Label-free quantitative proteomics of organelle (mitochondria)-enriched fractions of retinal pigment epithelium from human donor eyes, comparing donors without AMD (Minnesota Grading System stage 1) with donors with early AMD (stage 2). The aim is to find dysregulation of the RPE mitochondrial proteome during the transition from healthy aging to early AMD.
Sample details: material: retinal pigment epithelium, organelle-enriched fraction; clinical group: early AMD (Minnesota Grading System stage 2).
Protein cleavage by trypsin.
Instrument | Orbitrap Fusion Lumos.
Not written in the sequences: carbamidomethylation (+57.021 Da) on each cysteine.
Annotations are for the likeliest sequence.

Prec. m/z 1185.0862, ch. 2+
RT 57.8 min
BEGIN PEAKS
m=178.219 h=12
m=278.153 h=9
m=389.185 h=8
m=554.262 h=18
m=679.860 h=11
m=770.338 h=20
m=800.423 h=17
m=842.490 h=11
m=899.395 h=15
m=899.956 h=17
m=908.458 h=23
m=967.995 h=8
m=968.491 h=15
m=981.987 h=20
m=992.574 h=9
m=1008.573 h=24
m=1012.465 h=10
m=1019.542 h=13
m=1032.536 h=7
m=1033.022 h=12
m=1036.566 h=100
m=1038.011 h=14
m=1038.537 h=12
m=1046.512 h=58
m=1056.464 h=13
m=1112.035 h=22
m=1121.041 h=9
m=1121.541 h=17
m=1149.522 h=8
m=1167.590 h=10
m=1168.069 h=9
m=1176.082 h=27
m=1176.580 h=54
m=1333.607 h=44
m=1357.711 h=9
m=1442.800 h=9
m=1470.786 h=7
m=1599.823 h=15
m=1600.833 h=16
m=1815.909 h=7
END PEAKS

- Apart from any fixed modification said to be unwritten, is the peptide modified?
  Modifications to report: none.

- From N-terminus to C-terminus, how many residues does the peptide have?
  Its length is 21 residues.

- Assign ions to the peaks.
  278.153: y2; 389.185: y3-H2O; 554.262: y4; 770.338: y6; 800.423: b15^2; 842.490: b8; 908.458: b17^2; 981.987: b18^2; 1008.573: a10; 1012.465: y8; 1019.542: b10-NH3; 1036.566: b10; 1046.512: b19^2; 1112.035: b20^2; 1149.522: y9; 1176.082: p-H2O^2; 1176.580: p-NH3^2; 1333.607: y11; 1357.711: b13; 1442.800: a14; 1470.786: b14; 1599.823: b15; 1600.833: b15 M+1; 1815.909: b17

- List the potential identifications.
  RPVGIGVYGHPSHLESEFEMK, secure, 99%

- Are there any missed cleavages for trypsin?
  No, none.

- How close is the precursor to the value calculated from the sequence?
  The expected m/z is 1185.0890, making the error -2.3 ppm.

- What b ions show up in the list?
  b8, b10, b13, b14, b15, b17, b18, b19 and b20.